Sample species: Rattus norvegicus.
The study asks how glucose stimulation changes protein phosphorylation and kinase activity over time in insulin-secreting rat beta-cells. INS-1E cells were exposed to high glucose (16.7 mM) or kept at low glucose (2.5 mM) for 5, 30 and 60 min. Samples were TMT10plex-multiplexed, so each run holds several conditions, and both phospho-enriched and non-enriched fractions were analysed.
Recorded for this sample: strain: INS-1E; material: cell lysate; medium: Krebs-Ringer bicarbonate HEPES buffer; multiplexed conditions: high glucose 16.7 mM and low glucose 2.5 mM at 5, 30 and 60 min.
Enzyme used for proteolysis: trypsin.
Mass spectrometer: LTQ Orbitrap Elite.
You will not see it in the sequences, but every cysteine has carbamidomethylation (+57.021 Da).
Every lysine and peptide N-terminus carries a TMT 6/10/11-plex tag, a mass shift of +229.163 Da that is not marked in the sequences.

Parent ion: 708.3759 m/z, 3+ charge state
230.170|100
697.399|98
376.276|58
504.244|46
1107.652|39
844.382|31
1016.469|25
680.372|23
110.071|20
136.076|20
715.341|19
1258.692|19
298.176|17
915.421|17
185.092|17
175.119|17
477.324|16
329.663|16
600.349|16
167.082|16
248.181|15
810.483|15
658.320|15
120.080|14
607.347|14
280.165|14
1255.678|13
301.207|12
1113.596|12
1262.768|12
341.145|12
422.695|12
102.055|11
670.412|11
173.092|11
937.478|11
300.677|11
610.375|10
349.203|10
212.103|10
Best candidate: GGCPGGEATPSLLPPLGGTR
Confidence: confident, 99%
Modified residues: only the fixed ones
Molecular formula: C88[13C]4H152N25[15N]O29S
Mass error: +0.7 ppm
Source protein: Transcription factor BTF3 (Btf3, A6I541)
Position in protein: 20-39
Order not fixed by the main ion series: G1-C3, P4-G5, P10-L12, P15-T19
Identified fragments:
230.170|100 "intact tag"
697.399|98 "y7"
376.276|58 "unknown"
504.244|46 "b3"
1107.652|39 "y11"
844.382|31 "b7"
1016.469|25 "b9"
680.372|23 "y7-NH3"
110.071|20 "unknown"
136.076|20 "unknown"
715.341|19 "b6"
1258.692|19 "unknown"
298.176|17 "internal-PSL"
915.421|17 "b8"
185.092|17 "internal-PS"
175.119|17 "y1"
477.324|16 "unknown"
329.663|16 "unknown"
600.349|16 "y6"
167.082|16 "internal-PS-H2O"
248.181|15 "unknown"
810.483|15 "y8"
658.320|15 "b5"
120.080|14 "unknown"
607.347|14 "unknown"
280.165|14 "internal-PSL-H2O"
1255.678|13 "unknown"
301.207|12 "unknown"
1113.596|12 "unknown"
1262.768|12 "unknown"
341.145|12 "internal-PGGE"
422.695|12 "unknown"
102.055|11 "E immonium"
670.412|11 "unknown"
173.092|11 "internal-AT"
937.478|11 "unknown"
300.677|11 "y6++"
610.375|10 "unknown"
349.203|10 "y7++"
212.103|10 "internal-PGG"